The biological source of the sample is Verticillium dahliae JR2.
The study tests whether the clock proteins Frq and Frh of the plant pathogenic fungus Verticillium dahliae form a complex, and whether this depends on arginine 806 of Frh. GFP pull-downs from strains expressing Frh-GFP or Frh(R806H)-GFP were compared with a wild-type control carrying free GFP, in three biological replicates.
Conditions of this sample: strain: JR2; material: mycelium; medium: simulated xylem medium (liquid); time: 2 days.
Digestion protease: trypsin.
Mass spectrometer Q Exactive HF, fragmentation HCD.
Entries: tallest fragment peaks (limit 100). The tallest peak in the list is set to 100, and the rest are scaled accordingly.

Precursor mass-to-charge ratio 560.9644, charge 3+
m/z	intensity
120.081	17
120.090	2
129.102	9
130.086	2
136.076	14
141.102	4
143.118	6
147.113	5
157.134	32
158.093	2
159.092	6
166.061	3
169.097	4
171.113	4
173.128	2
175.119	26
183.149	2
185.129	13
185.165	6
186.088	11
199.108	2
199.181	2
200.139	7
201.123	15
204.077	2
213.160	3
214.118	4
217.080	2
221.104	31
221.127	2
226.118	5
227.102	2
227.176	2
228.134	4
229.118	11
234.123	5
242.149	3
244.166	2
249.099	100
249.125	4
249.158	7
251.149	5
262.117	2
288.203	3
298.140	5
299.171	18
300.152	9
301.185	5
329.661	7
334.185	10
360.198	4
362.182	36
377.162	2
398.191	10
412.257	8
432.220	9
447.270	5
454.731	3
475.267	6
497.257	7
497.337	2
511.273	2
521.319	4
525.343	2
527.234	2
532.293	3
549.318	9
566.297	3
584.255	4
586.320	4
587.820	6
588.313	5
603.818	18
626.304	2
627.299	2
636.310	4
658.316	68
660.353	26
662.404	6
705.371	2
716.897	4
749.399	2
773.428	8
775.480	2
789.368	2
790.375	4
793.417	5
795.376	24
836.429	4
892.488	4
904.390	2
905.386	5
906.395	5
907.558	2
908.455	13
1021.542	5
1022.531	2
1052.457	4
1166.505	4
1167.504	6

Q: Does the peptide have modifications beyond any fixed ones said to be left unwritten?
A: Yes (cyclisation to pyroglutamate on the N-terminus).

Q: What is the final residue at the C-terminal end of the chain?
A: R = arginine.

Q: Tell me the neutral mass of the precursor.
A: From (m/z − 1.00728) × 3 we get 1679.871 Da.

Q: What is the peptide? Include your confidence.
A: {"[-17.0265]-QHILGQILHPEAADR": "99%"}

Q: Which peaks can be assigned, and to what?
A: y1 at 175.119, y4 at 432.220, y6 at 658.316, y6(2+) at 329.661, y7 at 795.376, y7(2+) at 398.191, y8 at 908.455, y8(2+) at 454.731, y9 at 1021.542, y9(2+) at 511.273, y11(2+) at 603.818, y13(2+) at 716.897, b2 at 249.099, b3 at 362.182, b4 at 475.267, b5 at 532.293, b6 at 660.353, b7 at 773.428, y1-17 at 158.093, y10-18(2+) at 566.297, a2 at 221.104, a3 at 334.185, a4 at 447.270, internal LG-28 at 143.118, internal LG at 171.113, internal GQ at 186.088, internal PE-28 at 199.108, internal IL-28 at 199.181, internal PE at 227.102, internal IL at 227.176, internal QI at 242.149, internal HI at 251.149, internal PEA at 298.140, internal LGQ at 299.171, internal ILGQ at 412.257